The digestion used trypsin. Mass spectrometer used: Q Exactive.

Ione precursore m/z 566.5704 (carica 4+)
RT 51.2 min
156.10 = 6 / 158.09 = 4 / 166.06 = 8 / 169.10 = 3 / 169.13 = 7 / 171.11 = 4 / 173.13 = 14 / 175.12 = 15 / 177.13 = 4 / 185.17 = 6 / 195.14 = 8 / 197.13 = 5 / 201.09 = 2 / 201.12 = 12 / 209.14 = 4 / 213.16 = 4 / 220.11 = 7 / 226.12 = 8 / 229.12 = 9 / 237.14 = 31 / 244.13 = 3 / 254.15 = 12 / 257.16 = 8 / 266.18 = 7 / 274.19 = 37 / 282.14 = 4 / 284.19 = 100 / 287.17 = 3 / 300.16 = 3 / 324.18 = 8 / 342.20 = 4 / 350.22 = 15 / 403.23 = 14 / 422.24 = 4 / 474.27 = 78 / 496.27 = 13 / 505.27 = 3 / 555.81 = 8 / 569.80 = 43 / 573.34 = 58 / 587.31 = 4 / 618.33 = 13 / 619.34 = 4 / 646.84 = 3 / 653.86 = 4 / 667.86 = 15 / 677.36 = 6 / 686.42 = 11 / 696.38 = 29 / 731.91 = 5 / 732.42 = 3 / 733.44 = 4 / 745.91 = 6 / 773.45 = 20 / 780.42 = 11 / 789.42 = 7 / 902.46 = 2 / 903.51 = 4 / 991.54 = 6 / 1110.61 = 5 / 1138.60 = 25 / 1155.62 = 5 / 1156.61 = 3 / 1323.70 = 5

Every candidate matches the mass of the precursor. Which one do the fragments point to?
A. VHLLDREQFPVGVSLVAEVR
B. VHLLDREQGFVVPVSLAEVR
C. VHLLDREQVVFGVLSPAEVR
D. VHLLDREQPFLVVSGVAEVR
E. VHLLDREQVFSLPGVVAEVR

Option: A; peptide: VHLLDREQFPVGVSLVAEVR.

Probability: 99%
Ions assigned:
- 158.09: y1-NH3
- 169.13: PV-CO internal
- 171.11: VA internal
- 173.13: SL-CO internal
- 175.12: y1
- 185.17: LV-CO internal
- 197.13: PV internal
- 201.09: AE internal
- 201.12: SL internal
- 209.14: a2
- 213.16: LV internal
- 226.12: GVS-H2O internal
- 229.12: LD internal
- 237.14: b2
- 244.13: GVS internal
- 254.15: PVG internal
- 257.16: y2-NH3
- 274.19: y2
- 282.14: VAE-H2O internal
- 287.17: y5++
- 300.16: VAE internal
- 342.20: LLD internal
- 350.22: b3
- 403.23: y3
- 474.27: y4
- 496.27: b8++
- 569.80: b9++
- 573.34: y5
- 618.33: b10++
- 667.86: b11++
- 686.42: y6
- 696.38: b12++
- 745.91: b13++
- 773.45: y7
- 780.42: b14-H2O++
- 789.42: b14++
- 1110.61: a9
- 1138.60: b9